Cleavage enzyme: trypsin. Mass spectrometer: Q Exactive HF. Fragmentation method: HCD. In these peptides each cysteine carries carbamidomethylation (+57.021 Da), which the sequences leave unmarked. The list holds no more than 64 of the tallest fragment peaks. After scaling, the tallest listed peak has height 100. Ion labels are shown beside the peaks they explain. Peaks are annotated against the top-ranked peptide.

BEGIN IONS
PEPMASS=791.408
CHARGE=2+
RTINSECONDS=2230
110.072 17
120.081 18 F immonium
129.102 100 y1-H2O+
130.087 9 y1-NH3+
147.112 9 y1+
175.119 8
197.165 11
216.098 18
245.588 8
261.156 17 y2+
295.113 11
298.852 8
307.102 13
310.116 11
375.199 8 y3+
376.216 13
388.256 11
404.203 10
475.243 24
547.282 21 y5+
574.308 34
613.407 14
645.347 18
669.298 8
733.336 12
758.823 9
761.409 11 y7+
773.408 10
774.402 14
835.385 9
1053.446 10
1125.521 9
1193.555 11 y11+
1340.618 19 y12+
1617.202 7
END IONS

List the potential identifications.
KIFGNCTTIATNNK
Reliability: 99%